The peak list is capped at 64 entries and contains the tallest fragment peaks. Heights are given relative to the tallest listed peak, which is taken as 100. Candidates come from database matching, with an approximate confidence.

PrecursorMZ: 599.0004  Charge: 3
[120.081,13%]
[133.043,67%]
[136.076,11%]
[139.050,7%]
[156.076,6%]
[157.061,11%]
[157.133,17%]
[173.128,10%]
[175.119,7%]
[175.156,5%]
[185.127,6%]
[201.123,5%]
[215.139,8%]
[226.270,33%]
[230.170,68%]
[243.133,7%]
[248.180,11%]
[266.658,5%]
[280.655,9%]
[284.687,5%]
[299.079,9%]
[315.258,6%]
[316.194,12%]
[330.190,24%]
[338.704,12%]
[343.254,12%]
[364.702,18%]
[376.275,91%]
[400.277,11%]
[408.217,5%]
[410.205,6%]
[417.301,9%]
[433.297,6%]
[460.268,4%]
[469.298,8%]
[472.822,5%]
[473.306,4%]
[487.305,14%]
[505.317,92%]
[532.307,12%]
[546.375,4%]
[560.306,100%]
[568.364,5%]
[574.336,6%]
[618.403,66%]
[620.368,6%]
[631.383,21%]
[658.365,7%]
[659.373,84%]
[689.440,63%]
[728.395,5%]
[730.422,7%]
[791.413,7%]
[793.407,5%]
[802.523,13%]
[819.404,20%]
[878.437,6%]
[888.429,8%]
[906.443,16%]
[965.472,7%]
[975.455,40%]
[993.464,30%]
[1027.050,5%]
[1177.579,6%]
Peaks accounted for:
y1 376.275
y2 505.317
y3 618.403
y4 689.440
y5 802.523
b1 343.254
b2 400.277
b3 560.306
b4 659.373
b5 819.404
b6 906.443
b7 993.464
b9 1177.579
y2-H2O 487.305
b6-H2O 888.429
b7-H2O 975.455
a1 315.258
a3 532.307
a4 631.383
a5 791.413
a6 878.437
a7 965.472
int(LA-CO) 157.133
int(SL-CO) 173.128
int(LA) 185.127
int(SL) 201.123
int(LE-CO) 215.139
int(LE) 243.133
immonium C(cam) 133.043
cleaved tag 230.170
Match: (tmt)-LGC(cam)VC(cam)SSLALEK(tmt) (99%)
Modified residues: a TMT 6/10/11-plex tag on the N-terminus, carbamidomethylation on C3, carbamidomethylation on C5 and a TMT 6/10/11-plex tag on K12 | Calculated mass: 1793.9785 Da | Matched intensity: 75% | Cleavages seen: 11 of 11 | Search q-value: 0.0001 | Source protein: MAX gene-associated protein (MGA, Q8IWI9) | Location: 1054-1065 | Precursor neutral mass: 1793.979 Da | Residues whose order the peaks leave open: none

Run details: Source organism: Homo sapiens. The proteins underwent trypsin digestion. The instrument in this experiment was Orbitrap Fusion; ions were fragmented by HCD.